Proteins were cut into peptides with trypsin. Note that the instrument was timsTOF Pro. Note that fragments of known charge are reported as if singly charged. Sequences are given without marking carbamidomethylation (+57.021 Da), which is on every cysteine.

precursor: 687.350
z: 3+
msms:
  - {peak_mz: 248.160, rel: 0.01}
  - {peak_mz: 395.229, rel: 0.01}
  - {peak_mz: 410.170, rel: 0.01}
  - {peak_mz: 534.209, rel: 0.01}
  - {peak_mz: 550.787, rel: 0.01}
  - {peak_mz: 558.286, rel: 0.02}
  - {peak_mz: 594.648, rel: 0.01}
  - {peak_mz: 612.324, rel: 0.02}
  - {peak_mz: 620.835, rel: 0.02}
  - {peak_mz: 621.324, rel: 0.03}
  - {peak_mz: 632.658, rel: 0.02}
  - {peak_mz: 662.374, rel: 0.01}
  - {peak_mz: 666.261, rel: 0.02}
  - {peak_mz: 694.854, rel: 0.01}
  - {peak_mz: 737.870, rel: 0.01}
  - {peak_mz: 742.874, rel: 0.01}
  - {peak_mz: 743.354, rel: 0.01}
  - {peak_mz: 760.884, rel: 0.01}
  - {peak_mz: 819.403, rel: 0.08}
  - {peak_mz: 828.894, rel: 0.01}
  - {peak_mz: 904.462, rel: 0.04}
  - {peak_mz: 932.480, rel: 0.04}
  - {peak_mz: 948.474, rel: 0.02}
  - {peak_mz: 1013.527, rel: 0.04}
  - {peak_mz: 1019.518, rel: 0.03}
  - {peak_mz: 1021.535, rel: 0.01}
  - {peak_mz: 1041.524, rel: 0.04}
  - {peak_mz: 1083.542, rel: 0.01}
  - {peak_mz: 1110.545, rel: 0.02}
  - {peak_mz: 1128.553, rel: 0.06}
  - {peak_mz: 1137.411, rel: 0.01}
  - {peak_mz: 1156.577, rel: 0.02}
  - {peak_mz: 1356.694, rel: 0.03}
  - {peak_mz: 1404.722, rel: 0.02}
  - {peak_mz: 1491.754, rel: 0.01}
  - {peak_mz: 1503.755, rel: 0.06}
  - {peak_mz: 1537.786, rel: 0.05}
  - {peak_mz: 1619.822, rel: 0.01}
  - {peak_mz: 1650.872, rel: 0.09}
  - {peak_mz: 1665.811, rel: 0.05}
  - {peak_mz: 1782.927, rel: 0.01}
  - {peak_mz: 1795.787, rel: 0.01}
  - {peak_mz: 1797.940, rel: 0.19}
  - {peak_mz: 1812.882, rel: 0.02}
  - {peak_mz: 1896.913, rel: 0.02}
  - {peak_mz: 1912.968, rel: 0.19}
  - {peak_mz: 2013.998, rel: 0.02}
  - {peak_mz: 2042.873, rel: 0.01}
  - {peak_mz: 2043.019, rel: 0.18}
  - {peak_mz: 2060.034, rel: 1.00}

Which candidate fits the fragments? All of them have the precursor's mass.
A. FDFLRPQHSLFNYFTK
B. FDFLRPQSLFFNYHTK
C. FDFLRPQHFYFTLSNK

(A)
Matched b and y ions stand at 19 for A, 9 for B and 9 for C.

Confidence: very high
Annotated peaks: y2 = 248.160, y3 = 395.229, b3 = 410.170, y4 = 558.286, b10-18(2+) = 612.324, b10(2+) = 621.324, b11(2+) = 694.854, b12-18(2+) = 742.874, y12-17(2+) = 760.884, y6 = 819.403, b7 = 904.462, y7 = 932.480, a8 = 1013.527, y8 = 1019.518, b8 = 1041.524, b9-18 = 1110.545, b9 = 1128.553, y9 = 1156.577, y12 = 1537.786, y13 = 1650.872, b13 = 1665.811, y14 = 1797.940, b14 = 1812.882, b15-17 = 1896.913, y15 = 1912.968, parent = 2060.034